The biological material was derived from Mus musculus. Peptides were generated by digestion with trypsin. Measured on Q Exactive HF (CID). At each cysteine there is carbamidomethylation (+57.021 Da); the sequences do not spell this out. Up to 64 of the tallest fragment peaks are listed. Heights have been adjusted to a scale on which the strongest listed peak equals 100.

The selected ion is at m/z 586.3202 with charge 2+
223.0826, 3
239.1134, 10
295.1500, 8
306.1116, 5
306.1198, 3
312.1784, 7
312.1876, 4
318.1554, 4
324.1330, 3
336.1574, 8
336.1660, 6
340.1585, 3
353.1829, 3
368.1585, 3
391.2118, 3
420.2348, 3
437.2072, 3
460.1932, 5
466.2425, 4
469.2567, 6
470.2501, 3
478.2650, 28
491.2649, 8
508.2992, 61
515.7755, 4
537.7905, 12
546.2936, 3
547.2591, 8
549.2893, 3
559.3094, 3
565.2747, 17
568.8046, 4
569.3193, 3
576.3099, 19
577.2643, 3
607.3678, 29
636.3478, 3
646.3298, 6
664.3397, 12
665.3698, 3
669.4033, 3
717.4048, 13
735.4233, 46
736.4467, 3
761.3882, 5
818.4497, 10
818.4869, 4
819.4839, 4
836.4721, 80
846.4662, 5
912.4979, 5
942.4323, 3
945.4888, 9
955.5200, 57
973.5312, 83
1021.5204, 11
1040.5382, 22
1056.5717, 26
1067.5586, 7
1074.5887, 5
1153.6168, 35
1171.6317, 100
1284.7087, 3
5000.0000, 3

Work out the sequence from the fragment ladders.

The neutral mass calculated from the precursor m/z 586.3202 and charge 2+ is 1170.626 Da.

From a start of water plus a proton (19.018), the y ions read from the C-terminal end:
y2 312.1784: +293.1606 = a gap consistent with H + R
y4 508.2992: +196.1208 = a gap consistent with P + V
y5 607.3678: +99.0686 = V
y6 735.4233: +128.0555 = Q
y7 836.4721: +101.0488 = T
y8 973.5312: +137.0591 = H
y9 1074.5887: +101.0575 = T
End of the y ladder to MH+: 97.04 = P

Start at 1.007 (a proton) and follow the b series from the N-terminus:
b(n) 336.1660: +335.1587 = a stretch that the mass alone does not identify
b(n) 437.2072: +101.0412 = T
b(n) 565.2747: +128.0675 = Q
b(n) 664.3397: +99.0650 = V
b(n) 761.3882: +97.0485 = P
How far from the last b ion to MH+ minus water? 392.23 = a stretch that the mass alone does not identify

From b 761.3882, y 312.1784 and the neutral mass: 99.07 = V

Reading, N- to C-terminus: PTHTQVPV<gap 293.1606> (unresolved stretches are given as masses).

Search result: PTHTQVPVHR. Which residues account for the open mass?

The gap of 293.1606 is HR, calculated 293.160.
Peptide mass: 1170.626 Da (calculated).

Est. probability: 99%
Explained peaks: int TH at 239.1134; y2-17 at 295.1500; y2 at 312.1784; b3-18 at 318.1554; b3 at 336.1660; int THT at 340.1585; b4 at 437.2072; int HTQV at 466.2425; y8-18^2+ at 478.2650; y4-17 at 491.2649; y4 at 508.2992; y9^2+ at 537.7905; b5-18 at 547.2591; b5 at 565.2747; y5 at 607.3678; a6 at 636.3478; b6-18 at 646.3298; b6 at 664.3397; y6 at 735.4233; b7 at 761.3882; y7-18 at 818.4497; y7 at 836.4721; y8-18 at 955.5200; y8 at 973.5312; y9-18 at 1056.5717; y9 at 1074.5887; p at 1171.6317